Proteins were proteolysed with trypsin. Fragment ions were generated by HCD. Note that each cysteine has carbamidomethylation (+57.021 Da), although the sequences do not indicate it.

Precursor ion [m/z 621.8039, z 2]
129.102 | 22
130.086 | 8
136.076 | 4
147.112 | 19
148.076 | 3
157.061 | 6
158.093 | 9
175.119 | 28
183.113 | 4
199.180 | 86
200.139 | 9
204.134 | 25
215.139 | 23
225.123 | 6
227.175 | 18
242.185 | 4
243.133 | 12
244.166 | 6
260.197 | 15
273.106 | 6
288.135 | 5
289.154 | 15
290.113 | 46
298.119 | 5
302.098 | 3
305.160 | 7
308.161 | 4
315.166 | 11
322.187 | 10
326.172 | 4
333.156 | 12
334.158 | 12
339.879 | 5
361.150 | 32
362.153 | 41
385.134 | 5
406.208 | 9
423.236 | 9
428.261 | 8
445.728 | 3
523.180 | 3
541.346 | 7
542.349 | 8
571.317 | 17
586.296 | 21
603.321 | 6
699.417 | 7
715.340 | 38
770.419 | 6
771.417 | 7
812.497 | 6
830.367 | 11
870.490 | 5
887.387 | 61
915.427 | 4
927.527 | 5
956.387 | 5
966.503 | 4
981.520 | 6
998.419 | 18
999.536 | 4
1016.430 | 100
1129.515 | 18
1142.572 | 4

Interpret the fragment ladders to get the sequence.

Precursor: m/z 621.8039; charge: 2+; neutral mass: 1241.593 Da.

Starting from water plus a proton (19.018), the y series reads from the C-terminus:
y1 175.119: +156.101 = R
y2 322.187: +147.068 = F
y3 423.236: +101.049 = T
y4 586.296: +163.060 = Y
y5 715.340: +129.044 = E
y6 830.367: +115.027 = possibly D
y7 887.387: +57.020 = G
y8 1016.430: +129.043 = E
y9 1129.515: +113.085 = L/I
Spacing between the final y ion and MH+: 113.09 = L/I

Together the steps give LLEG{115.027}EYTFR, with each open stretch written as its mass. L = Leu or Ile.

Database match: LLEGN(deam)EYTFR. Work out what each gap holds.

115.027 Da is N(deam), whose residues add up to 115.027.
Its calculated mass is 1241.593 Da, and the precursor gives 1241.593.

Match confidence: 0.99
Annotated peaks:
1016.430  y8
199.180  a2
887.387  y7
715.340  y5
175.119  y1
215.139  int LE-CO
586.296  y4
1129.515  y9
227.175  b2
998.419  y8-H2O
243.133  int LE
830.367  y6
322.187  y2
423.236  y3
406.208  y3-NH3
158.093  y1-NH3
305.160  y2-NH3
225.123  int LE-H2O
136.076  imm. Y
302.098  int EGN(deam)